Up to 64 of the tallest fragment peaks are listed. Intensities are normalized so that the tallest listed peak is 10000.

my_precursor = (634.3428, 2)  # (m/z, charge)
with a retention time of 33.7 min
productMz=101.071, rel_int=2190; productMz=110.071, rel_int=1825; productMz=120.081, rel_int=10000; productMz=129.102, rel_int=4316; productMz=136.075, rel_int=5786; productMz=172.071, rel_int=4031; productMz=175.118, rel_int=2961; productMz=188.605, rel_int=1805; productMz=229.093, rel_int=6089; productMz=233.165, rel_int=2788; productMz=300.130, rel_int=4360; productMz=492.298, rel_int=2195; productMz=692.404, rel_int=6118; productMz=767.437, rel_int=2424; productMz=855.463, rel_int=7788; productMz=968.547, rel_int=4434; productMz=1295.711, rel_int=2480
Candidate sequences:
#1 NGGALYSLGFIR | almost certain
Modified residues: none
Chemical formula: C58H90N16O16
Error: -0.8 ppm
Share of listed intensity explained: 75%
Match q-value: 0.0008
From protein: Uncharacterized protein (H312_02927, A0A059EY99)
Protein positions: 289-300
Taxon: Anncaliia algerae
Fragment annotation:
m/z 120.081: immonium F
m/z 855.463: y7
m/z 692.404: y6
m/z 229.093: b3
m/z 136.075: immonium Y
m/z 968.547: y8
m/z 300.130: b4
m/z 172.071: b2
m/z 175.118: y1
m/z 492.298: y4

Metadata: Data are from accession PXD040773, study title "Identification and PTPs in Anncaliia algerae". Taxonomy: Anncaliia algerae. Experimental condition: material: purified polar tubes from germinated spores; extract: total extract: 2.5% SDS with 100 mM DTT. For digestion, trypsin was used. Setup: Q Exactive HF, HCD.